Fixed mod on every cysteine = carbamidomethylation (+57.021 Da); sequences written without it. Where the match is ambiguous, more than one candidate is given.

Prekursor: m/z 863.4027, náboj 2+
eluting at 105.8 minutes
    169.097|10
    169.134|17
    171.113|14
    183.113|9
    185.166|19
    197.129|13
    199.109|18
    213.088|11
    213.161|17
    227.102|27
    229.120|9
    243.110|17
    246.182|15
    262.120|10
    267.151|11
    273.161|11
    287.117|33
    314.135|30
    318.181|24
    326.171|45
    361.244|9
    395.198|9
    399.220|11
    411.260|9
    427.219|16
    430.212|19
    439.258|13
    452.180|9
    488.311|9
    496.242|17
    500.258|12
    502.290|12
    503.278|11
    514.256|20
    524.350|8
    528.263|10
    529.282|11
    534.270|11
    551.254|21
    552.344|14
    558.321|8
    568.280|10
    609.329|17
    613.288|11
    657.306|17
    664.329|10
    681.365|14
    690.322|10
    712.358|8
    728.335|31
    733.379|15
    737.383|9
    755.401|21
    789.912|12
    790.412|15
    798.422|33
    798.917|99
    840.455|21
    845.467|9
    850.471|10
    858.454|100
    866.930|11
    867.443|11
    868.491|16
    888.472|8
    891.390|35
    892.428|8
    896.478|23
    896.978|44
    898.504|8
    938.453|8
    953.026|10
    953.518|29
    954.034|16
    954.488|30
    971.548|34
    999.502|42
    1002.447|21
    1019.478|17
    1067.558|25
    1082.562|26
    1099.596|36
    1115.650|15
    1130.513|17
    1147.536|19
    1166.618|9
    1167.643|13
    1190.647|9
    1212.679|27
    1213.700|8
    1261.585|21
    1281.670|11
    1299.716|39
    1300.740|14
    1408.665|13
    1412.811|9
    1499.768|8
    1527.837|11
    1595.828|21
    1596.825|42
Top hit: IGFFNQQYAEQLHM
How sure: 90%
Mods: none; Monoisotopic mass: 1724.7981 Da; Error: -4.2 ppm; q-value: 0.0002; Observed mass: 1724.791 Da; Peptide ends: one end was not made by the enzyme; Order taken from the database: I1-G2, Q11-L12, H13-M14
Peak labels: 171.113 [b2] | 287.117 [y2] | 318.181 [b3] | 528.263 [y4] | 657.306 [y5] | 690.322 [b6-NH3] | 728.335 [y6] | 891.390 [y7] | 1002.447 [y8-NH3] | 1019.478 [y8] | 1130.513 [y9-NH3] | 1147.536 [y9] | 1261.585 [y10]

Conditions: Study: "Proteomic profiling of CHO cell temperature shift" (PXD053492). Source organism: Cricetulus griseus. Recorded for this sample: strain: CHO-K1 (monoclonal antibody producing); material: cells; medium: SFM-II; treatment: temperature shift to 31 °C. Protein cleavage by trypsin. The instrument in this experiment was Orbitrap Eclipse; ions were fragmented by HCD.